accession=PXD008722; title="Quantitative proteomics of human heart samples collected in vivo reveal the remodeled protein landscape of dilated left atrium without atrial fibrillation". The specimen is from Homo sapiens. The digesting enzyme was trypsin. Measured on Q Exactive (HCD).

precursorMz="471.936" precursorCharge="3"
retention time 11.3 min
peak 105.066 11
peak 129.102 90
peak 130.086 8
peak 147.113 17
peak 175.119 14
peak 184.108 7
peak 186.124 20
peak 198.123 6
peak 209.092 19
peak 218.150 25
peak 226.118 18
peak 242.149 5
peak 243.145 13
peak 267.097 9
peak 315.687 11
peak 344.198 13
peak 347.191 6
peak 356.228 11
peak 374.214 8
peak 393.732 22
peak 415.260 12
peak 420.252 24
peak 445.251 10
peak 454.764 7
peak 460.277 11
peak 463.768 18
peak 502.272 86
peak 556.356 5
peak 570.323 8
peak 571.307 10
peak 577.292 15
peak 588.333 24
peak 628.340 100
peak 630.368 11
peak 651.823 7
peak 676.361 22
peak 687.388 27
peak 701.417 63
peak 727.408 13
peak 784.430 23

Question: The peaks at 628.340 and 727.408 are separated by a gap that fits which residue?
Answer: Observed 99.068, residue mass 99.068, matched to valine (V).

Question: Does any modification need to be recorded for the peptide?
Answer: No, nothing to report.

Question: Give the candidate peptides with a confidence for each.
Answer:
  TRLAADVGKGAAQR (0.99)

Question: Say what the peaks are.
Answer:
175.12	y1
186.12	b3++
315.69	y6++
344.20	y7++
374.21	y3
393.73	y8++
445.25	y4
502.27	y5
628.34	b6
630.37	y6
687.39	y7
727.41	b7
784.43	b8
Looks chimeric with: NKIQLEAK/2 at m/z 472.28, with y1 147.11, y2 218.15, b2 243.15, y3 347.19, b3 356.23, y4 460.28, y5 588.33, y6 701.42